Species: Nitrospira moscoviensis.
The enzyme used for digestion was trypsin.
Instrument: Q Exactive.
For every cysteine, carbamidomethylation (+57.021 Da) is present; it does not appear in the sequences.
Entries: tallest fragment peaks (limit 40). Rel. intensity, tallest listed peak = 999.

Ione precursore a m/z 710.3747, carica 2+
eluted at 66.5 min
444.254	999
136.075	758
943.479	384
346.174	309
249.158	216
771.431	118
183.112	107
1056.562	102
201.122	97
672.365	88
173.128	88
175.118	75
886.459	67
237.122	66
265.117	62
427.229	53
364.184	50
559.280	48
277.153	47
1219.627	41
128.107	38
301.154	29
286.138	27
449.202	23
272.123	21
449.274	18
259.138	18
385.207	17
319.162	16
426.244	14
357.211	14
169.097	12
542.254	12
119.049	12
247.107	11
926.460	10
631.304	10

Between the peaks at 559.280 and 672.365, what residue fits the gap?
Gap 113.085: leucine or isoleucine (L/I), residue mass 113.084.

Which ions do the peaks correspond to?
| m/z | ion |
|---|---|
| 175.118 | y1 |
| 444.254 | y4 |
| 559.280 | y5 |
| 672.365 | y6 |
| 771.431 | y7 |
| 886.459 | y8 |
| 943.479 | y9 |
| 1056.562 | y10 |
| 1219.627 | y11 |
| 201.122 | b2 |
| 364.184 | b3 |
| 259.138 | y2-NH3 |
| 426.244 | y4-H2O |
| 427.229 | y4-NH3 |
| 542.254 | y5-NH3 |
| 926.460 | y9-NH3 |
| 183.112 | b2-H2O |
| 346.174 | b3-H2O |
| 631.304 | b6-H2O |
| 173.128 | a2 |
| 169.097 | internal PA |
| 237.122 | internal TY-CO |
| 247.107 | internal TY-H2O |
| 249.158 | internal YI-CO |
| 265.117 | internal TY |
| 272.123 | internal GDV |
| 277.153 | internal YI |
| 286.138 | internal IGD |
| 385.207 | internal IGDV |
| 449.202 | internal YIGD |
| 136.075 | Imm-Y |

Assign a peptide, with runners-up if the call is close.
VTYIGDVLDPATR - 0.99

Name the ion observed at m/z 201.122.
It is b2 at m/z 201.122: the first 2 residues (VT), charge 1+.

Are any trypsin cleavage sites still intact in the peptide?
None were missed.